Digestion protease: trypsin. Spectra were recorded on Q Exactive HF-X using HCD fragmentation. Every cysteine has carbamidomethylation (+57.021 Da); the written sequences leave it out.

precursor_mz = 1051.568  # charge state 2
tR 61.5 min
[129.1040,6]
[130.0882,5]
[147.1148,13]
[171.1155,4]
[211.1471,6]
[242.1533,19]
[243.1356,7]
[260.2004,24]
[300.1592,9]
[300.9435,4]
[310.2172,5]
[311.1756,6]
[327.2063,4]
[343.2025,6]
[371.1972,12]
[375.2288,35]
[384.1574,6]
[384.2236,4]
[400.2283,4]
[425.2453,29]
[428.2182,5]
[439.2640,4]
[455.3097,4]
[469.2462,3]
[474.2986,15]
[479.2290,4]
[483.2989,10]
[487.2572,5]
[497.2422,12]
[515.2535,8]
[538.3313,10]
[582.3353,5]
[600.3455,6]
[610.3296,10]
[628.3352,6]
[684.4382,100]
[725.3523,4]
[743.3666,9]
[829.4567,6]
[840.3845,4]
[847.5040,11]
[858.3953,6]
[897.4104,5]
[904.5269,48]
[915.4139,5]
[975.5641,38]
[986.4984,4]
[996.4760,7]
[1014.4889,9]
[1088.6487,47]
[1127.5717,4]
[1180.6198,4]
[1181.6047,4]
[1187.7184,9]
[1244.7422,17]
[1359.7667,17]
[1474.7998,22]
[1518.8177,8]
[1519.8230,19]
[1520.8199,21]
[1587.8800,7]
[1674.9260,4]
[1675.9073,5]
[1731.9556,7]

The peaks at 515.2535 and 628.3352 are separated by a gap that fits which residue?
They sit 113.0817 apart, and that matches leucine or isoleucine (L/I) (residue mass 113.0841).

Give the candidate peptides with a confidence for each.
{"AGLEGSLDN[Deamidated]GVLAGYPLVDIK": "very strong"}

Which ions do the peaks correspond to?
y_1+ 147.1148, y_2+ 260.2004, y_3+ 375.2288, y_4+ 474.2986, y_6+ 684.4382, y_7+ 847.5040, y_8+ 904.5269, y_9+ 975.5641, y_10+ 1088.6487, y_11+ 1187.7184, y_12+ 1244.7422, y_13+ 1359.7667, y_14+ 1474.7998, y_15+ 1587.8800, y_16+ 1674.9260, b_3+ 242.1533, b_4+ 371.1972, b_5+ 428.2182, b_6+ 515.2535, b_7+ 628.3352, b_8+ 743.3666, b_9+ 858.3953, b_10+ 915.4139, b_11+ 1014.4889, b_12+ 1127.5717, y_1-H2O+ 129.1040, y_1-NH3+ 130.0882, y_16-NH3++ 829.4567, b_6-H2O+ 497.2422, b_7-H2O+ 610.3296, b_8-H2O+ 725.3523, b_9-H2O+ 840.3845, b_10-H2O+ 897.4104, b_11-H2O+ 996.4760, a_4+ 343.2025, a_6+ 487.2572, a_7+ 600.3455, a_11+ 986.4984, int GL 171.1155, int PL 211.1471, int LE 243.1356, int GLE 300.1592, int PLV 310.2172, int PLVD 425.2453, int PLVDI 538.3313

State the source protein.
Elongation factor G (fusA, A0A2R7ZU98, Carnobacterium divergens), residues 543 to 563.

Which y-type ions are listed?
y1, y2, y3, y4, y6, y7, y8, y9, y10, y11, y12, y13, y14, y15 and y16.

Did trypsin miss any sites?
The peptide contains none.